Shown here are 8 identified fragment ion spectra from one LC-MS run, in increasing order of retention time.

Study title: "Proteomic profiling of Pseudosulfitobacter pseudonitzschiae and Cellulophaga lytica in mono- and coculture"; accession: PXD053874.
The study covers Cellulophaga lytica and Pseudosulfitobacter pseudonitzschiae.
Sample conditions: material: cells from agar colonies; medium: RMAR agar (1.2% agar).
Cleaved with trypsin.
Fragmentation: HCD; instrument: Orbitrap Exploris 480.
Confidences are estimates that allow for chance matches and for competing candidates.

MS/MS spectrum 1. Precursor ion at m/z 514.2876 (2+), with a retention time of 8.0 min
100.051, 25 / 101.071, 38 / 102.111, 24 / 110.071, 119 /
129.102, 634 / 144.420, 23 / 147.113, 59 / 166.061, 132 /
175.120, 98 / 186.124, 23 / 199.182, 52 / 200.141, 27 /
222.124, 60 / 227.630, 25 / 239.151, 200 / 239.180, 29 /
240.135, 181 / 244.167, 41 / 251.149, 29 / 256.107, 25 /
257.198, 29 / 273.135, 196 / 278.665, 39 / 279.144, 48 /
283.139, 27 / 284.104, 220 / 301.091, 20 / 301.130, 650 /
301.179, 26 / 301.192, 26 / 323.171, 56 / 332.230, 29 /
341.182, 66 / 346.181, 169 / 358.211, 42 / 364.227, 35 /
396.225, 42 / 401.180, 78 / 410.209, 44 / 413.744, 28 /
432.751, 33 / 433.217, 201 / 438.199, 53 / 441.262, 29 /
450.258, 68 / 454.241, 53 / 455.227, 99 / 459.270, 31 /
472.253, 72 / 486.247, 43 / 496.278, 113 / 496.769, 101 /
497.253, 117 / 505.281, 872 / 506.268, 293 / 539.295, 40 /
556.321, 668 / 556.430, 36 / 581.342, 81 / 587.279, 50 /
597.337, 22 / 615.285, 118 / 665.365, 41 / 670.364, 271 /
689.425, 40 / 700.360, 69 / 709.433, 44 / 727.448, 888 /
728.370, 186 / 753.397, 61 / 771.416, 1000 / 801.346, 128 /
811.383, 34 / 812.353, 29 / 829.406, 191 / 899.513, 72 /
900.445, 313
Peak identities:
- 175.120: y1 +R
- 346.181: y3 +GN
- 459.270: y4 +I
- 556.321: y5 +P
- 278.665: y5^2
- 670.364: y6 +N
- 771.416: y7 +T
- 899.513: y8 +K
- 450.258: y8^2
- 358.211: b3 +QKT
- 472.253: b4 +N
- 441.262: y4-H2O
- 539.295: y5-NH3
- 753.397: y7-H2O
- 239.151: b2-H2O
- 240.135: b2-NH3
- 341.182: b3-NH3
- 454.241: b4-H2O
- 455.227: b4-NH3
- 665.365: b6-NH3
- 101.071: a1
- 505.281: precursor-H2O^2
Candidate: QKTNPIGNR 99%

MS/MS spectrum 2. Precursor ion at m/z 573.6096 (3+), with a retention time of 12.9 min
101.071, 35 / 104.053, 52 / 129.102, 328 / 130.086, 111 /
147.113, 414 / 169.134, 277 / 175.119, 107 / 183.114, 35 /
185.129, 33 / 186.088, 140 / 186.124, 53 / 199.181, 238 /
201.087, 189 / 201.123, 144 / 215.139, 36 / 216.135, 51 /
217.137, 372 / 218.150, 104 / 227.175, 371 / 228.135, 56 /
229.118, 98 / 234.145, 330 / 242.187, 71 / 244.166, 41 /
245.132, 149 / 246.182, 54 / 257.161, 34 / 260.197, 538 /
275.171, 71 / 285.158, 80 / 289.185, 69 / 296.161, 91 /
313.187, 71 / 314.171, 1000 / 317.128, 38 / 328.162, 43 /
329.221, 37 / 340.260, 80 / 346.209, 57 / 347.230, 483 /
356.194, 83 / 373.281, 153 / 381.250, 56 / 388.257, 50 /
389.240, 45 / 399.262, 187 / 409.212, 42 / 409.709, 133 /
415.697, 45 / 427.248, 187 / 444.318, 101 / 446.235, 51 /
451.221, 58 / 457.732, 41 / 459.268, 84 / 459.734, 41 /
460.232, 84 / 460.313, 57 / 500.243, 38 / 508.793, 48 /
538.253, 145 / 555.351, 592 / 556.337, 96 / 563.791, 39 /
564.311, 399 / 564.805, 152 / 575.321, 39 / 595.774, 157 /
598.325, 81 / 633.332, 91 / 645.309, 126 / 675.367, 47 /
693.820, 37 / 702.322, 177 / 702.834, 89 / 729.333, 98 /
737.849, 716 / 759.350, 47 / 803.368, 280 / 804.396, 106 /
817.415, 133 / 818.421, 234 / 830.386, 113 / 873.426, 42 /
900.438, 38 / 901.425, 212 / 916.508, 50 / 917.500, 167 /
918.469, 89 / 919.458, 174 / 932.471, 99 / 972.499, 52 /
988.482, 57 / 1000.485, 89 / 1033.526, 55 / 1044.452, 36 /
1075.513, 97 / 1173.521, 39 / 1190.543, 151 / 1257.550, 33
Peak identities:
- 147.113: y1 +K
- 218.150: y2 +A
- 446.235: y4 +NN
- 988.482: y9
- 1075.513: y10 +S
- 1190.543: y11 +D
- 595.774: y11^2
- 645.309: y12^2 +V
- 737.849: y14^2 +AN
- 803.368: y15^2 +M
- 245.132: b2 +IM
- 129.102: y1-H2O
- 130.086: y1-NH3
- 201.123: y2-NH3
- 1173.521: y11-NH3
- 693.820: y13-NH3^2
- 729.333: y14-NH3^2
- 217.137: a2
- 285.158: ANV internal
- 317.128: MAN internal
- 104.053: Imm-M
Candidate: IMANVDSAAERDNNAK 99%

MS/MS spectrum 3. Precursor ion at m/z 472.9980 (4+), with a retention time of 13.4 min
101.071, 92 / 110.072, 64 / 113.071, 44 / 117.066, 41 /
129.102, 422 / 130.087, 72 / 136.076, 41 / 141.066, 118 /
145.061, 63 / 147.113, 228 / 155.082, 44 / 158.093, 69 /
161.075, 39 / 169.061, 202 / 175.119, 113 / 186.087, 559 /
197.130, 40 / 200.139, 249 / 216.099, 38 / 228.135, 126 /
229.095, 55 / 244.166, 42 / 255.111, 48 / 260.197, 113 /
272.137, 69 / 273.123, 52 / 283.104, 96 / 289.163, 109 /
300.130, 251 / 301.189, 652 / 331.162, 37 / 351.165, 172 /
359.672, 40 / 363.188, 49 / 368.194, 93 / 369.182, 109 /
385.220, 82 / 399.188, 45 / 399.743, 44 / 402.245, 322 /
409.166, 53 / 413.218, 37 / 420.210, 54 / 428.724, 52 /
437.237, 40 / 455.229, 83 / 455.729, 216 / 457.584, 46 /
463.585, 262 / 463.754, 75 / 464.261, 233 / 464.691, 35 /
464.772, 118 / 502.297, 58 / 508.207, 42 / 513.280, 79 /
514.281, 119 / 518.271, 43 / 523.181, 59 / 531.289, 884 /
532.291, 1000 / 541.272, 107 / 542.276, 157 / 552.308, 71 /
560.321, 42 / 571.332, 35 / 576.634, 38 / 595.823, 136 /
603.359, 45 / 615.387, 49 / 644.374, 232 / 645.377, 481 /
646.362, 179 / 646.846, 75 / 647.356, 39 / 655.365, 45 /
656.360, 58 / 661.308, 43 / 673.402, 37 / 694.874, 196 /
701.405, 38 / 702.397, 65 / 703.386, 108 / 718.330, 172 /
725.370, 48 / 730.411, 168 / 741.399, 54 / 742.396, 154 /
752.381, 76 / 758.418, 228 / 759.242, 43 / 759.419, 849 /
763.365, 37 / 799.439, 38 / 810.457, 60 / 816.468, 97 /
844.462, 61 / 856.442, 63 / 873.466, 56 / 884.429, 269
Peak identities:
- 175.119: y1 +R
- 560.321: y5
- 673.402: y6 +L
- 810.457: y7 +H
- 552.308: y10^2 +GHV
- 595.823: y11^2 +S
- 694.874: y13^2 +PT
- 463.585: y13^3
- 752.381: y14^2 +D
- 145.061: b2 +SG
- 273.123: b3 +Q
- 158.093: y1-NH3
- 255.111: b3-H2O
- 368.194: b4-H2O
- 369.182: b4-NH3
- 117.066: a2
- 101.071: Imm-Q
- 110.072: Imm-H
Candidate: SGQIDPTSGHVHLEAGKR 90%

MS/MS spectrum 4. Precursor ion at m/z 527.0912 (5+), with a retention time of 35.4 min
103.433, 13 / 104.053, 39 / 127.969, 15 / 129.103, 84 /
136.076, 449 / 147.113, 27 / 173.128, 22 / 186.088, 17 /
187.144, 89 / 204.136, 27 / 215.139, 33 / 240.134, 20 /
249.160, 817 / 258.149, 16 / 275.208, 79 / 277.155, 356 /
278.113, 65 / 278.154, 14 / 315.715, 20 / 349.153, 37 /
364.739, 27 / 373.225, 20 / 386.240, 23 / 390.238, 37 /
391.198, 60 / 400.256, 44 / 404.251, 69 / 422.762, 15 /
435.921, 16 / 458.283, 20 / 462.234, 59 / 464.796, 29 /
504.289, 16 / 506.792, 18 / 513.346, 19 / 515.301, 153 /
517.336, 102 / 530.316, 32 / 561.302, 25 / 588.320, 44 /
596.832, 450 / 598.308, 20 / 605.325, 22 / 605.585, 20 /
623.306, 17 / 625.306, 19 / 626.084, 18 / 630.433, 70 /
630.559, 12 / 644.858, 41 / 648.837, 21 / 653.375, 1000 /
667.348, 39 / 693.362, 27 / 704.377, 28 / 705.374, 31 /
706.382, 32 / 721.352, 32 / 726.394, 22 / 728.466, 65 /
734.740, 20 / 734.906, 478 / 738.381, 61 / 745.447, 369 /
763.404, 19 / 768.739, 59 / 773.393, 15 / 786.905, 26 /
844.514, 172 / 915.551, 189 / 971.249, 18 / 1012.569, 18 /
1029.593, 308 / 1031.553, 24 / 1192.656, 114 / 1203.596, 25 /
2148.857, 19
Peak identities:
- 147.113: y1 +K
- 204.136: y2 +G
- 400.256: y4 +PV
- 513.346: y5 +L
- 728.466: y7 +SK
- 364.739: y7^2
- 464.796: y9^2 +SI
- 530.316: y10^2 +M
- 1031.553: y18^2
- 768.739: y21^3 +GGK
- 215.139: b2 +LT
- 705.374: b13^2
- 786.905: b14^2 +Y
- 129.103: y1-H2O
- 187.144: a2
- 104.053: Imm-M
- 136.076: Imm-Y
Candidate: LTLGGKPLHTFEDYMSISKLPVGK 90%

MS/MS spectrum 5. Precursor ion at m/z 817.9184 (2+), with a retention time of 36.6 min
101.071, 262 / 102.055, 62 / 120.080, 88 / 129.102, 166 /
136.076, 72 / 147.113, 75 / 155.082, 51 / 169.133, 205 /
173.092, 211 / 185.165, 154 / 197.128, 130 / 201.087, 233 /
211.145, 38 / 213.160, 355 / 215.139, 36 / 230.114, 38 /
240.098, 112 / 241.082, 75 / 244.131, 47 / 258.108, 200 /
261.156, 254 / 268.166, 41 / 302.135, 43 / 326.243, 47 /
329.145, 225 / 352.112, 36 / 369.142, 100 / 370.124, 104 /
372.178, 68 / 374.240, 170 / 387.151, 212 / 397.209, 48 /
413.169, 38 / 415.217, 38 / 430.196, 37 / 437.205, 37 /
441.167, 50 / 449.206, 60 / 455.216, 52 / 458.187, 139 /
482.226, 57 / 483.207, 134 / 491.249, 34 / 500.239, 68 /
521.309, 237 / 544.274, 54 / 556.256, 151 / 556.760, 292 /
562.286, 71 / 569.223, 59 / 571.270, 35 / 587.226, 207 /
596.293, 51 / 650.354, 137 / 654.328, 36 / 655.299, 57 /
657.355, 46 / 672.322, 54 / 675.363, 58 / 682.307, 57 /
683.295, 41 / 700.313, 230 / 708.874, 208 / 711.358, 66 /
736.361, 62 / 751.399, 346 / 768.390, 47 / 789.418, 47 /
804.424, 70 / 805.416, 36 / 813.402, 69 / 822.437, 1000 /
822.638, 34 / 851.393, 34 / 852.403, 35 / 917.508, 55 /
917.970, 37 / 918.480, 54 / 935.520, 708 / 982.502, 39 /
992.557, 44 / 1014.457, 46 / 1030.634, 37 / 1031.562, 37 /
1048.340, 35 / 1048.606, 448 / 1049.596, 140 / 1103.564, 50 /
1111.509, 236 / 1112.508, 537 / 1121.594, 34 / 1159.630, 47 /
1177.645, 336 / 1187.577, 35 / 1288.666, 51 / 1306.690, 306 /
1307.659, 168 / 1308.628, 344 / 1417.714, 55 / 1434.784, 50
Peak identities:
- 147.113: y1 +K
- 261.156: y2 +N
- 374.240: y3 +L
- 521.309: y4 +F
- 650.354: y5 +E
- 751.399: y6 +T
- 822.437: y7 +A
- 935.520: y8 +I
- 1048.606: y9 +L
- 1177.645: y10 +E
- 1306.690: y11 +E
- 201.087: b2 +AE
- 329.145: b3 +Q
- 458.187: b4 +E
- 587.226: b5 +E
- 700.313: b6 +L
- 813.402: b7 +I
- 129.102: y1-H2O
- 244.131: y2-NH3
- 804.424: y7-H2O
- 805.416: y7-NH3
- 917.508: y8-H2O
- 1159.630: y10-H2O
- 1417.714: y12-NH3
- 708.874: y12-H2O^2
- 441.167: b4-NH3
- 569.223: b5-H2O
- 682.307: b6-H2O
- 683.295: b6-NH3
- 173.092: a2
- 430.196: a4
- 672.322: a6
- 230.114: EQ-CO internal
- 240.098: EQ-H2O internal
- 258.108: EQ internal
- 302.135: ATE internal
- 369.142: EQE-H2O internal
- 372.178: EEL internal
- 387.151: EQE internal
- 415.217: IATE internal
- 449.206: ATEF internal
- 491.249: TEFL internal
- 500.239: QEEL internal
- 101.071: Imm-Q
- 102.055: Imm-E
- 120.080: Imm-F
Candidate: AEQEELIATEFLNK 99%

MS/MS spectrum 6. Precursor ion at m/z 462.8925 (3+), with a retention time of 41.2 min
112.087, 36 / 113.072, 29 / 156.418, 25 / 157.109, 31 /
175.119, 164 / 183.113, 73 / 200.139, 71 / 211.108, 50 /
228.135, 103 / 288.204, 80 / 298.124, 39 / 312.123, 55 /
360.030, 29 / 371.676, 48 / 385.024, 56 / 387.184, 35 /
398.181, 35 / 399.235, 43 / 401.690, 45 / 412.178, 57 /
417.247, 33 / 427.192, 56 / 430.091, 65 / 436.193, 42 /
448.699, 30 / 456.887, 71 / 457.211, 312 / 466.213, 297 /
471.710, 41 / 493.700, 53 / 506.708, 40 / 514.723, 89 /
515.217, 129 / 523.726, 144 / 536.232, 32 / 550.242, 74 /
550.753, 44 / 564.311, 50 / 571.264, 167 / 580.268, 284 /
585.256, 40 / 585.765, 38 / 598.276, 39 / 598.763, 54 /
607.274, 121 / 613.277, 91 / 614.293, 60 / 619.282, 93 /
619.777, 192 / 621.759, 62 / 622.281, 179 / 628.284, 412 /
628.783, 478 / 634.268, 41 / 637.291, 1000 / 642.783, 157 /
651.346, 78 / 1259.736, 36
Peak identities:
- 175.119: y1 +R
- 288.204: y2 +L
- 417.247: y3 +E
- 564.311: y4 +F
- 651.346: y5 +S
- 466.213: y7^2 +E(ca)L
- 523.726: y8^2 +D
- 580.268: y9^2 +L
- 387.184: y9^3
- 637.291: y10^2 +N
- 228.135: b2 +IN
- 157.109: y1-H2O
- 399.235: y3-H2O
- 514.723: y8-H2O^2
- 515.217: y8-NH3^2
- 571.264: y9-H2O^2
- 628.284: y10-H2O^2
- 628.783: y10-NH3^2
- 211.108: b2-NH3
- 200.139: a2
- 456.887: precursor-H2O^3
- 457.211: precursor-NH3^3
- 112.087: Imm-R-NH3
Candidate: INLDELSFELR, carrying a calcium ion in place of two protons (+37.947 Da) at an undetermined site 90%

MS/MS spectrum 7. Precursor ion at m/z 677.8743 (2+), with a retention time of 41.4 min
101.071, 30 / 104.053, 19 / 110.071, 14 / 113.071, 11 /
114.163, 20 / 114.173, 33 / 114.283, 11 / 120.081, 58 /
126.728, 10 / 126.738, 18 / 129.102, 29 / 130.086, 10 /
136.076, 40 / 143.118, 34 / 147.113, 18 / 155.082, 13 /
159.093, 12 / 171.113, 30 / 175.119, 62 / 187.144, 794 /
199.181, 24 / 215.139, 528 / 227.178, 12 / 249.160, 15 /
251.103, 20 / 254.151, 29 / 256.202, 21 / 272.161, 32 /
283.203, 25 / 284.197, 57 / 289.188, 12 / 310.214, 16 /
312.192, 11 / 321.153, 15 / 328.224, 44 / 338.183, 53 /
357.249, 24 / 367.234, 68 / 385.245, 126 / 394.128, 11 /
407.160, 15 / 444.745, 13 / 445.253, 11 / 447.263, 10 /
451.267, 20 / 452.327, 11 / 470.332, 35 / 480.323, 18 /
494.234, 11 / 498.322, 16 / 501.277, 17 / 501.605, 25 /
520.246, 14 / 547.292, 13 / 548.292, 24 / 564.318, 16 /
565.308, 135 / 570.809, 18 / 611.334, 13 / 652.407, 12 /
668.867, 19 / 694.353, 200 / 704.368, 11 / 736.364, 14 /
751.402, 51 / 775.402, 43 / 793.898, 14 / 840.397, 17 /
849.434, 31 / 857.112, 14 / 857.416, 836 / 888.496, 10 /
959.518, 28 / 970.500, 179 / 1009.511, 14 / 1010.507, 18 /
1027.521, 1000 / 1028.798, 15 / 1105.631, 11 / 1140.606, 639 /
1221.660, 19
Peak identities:
- 175.119: y1 +R
- 338.183: y2 +Y
- 451.267: y3 +L
- 565.308: y4 +N
- 694.353: y5 +E
- 857.416: y6 +Y
- 970.500: y7 +I
- 1027.521: y8 +G
- 1140.606: y9 +L
- 570.809: y9^2
- 215.139: b2 +TL
- 328.224: b3 +L
- 385.245: b4 +G
- 321.153: y2-NH3
- 840.397: y6-NH3
- 1009.511: y8-H2O
- 310.214: b3-H2O
- 367.234: b4-H2O
- 480.323: b5-H2O
- 187.144: a2
- 357.249: a4
- 668.867: precursor-H2O^2
- 143.118: LG-CO internal
- 171.113: LG internal
- 199.181: LL-CO internal
- 227.178: LL internal
- 284.197: LLG internal
- 407.160: YEN internal
- 447.263: LGIY internal
- 136.076: Imm-Y
Candidate: TLLGIYENLYR 99%

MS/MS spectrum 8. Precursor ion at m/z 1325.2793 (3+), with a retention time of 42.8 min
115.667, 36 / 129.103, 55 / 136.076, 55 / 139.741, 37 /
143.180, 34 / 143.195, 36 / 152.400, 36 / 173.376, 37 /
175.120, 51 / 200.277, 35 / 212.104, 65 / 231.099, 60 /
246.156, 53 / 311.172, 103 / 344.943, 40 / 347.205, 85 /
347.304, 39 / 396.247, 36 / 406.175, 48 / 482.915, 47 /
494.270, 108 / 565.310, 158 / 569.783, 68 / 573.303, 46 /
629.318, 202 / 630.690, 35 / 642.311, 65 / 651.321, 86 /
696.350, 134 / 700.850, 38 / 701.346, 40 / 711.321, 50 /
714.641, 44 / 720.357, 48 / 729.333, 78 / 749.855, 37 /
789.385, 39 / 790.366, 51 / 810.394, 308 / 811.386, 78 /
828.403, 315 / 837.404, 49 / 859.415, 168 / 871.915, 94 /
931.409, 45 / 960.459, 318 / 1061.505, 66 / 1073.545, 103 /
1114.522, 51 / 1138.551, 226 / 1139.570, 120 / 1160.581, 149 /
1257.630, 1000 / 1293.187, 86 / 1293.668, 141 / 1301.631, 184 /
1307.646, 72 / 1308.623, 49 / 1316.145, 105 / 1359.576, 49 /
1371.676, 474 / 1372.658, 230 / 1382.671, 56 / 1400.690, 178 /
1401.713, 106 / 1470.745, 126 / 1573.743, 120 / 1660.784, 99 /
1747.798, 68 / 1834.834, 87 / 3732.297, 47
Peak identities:
- 175.120: y1 +R
- 246.156: y2 +A
- 347.205: y3 +T
- 494.270: y4 +F
- 565.310: y5 +A
- 696.350: y6 +M
- 859.415: y7 +Y
- 960.459: y8 +T
- 1073.545: y9 +L
- 1160.581: y10 +S
- 1257.630: y11 +P
- 629.318: y11^2
- 1371.676: y12 +N
- 1470.745: y13 +V
- 1573.743: y14 +C
- 1660.784: y15 +S
- 1747.798: y16 +S
- 1834.834: y17 +S
- 406.175: b3 +YNQ
- 729.333: b6 +VHS
- 828.403: b7 +V
- 1138.551: b10 +PNV
- 569.783: b10^2
- 1301.631: b11 +Y
- 651.321: b11^2
- 1400.690: b12 +V
- 700.850: b12^2
- 837.404: b15^2 +TDG
- 711.321: b6-H2O
- 810.394: b7-H2O
- 811.386: b7-NH3
- 1382.671: b12-H2O
- 871.915: b16-H2O^2
- 1061.505: b19-H2O^2
- 212.104: PN internal
- 311.172: VPN internal
- 573.303: PNVYV internal
- 136.076: Imm-Y
- 701.346: b12^2 isotope
Candidate: YNQVHSVPNVYVTDGSFMTSSSCVNPSLTYMAFTAR 90%